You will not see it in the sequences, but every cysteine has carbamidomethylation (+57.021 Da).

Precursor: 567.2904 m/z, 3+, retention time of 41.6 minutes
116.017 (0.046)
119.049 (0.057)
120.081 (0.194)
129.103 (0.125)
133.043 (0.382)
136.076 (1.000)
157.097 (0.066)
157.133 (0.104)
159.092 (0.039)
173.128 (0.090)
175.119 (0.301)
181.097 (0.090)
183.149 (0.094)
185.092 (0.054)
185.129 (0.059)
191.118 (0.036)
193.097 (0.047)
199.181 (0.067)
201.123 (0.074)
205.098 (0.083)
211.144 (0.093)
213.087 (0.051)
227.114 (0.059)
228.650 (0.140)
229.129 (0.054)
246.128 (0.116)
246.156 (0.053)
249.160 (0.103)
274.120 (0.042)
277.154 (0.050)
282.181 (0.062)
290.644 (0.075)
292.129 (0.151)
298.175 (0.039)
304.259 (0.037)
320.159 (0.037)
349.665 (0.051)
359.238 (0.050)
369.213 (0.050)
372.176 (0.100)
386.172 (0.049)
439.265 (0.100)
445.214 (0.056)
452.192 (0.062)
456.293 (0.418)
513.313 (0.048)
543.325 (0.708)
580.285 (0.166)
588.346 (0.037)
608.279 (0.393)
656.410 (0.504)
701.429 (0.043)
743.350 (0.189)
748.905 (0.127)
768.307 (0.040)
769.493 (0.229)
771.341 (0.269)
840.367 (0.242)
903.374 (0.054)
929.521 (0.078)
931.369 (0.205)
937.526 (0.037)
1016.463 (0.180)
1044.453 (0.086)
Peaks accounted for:
  175.12 y1 +R
  246.16 y2 +A
  359.24 y3 +L
  456.29 y4 +P
  228.65 y4^2
  543.33 y5 +S
  656.41 y6 +L
  769.49 y7 +L
  929.52 y8 +C
  445.21 b5
  608.28 b6 +Y
  771.34 b7 +Y
  386.17 b7^2
  931.37 b8 +C
  1044.45 b9 +L
  229.13 y2-NH3
  439.27 y4-NH3
  227.11 b2-NH3
  580.29 a6
  743.35 a7
  903.37 a8
  1016.46 a9
  157.10 int SP-CO
  157.13 int LA-CO
  173.13 int LS-CO
  183.15 int PL-CO
  185.09 int SP
  185.13 int LA
  201.12 int LS
  211.14 int PL
  246.13 int CL-CO
  274.12 int CL
  282.18 int PLA
  298.18 int LSP
  369.21 int SPLA
  133.04 imm(C(cam))
  136.08 imm(Y)
Peptide: SRGSGYYCLLSPLAR
Conf.: confident
PTMs: only the fixed ones
Chemical formula: C74H118N22O22S
Backbone bonds with an ion: 10 of 14
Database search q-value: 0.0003
Stretches of unproven order: S1-G5

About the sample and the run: The material is from Macrostomum lignano. The proteins had been digested by trypsin. Which instrument and fragmentation? Q Exactive and HCD.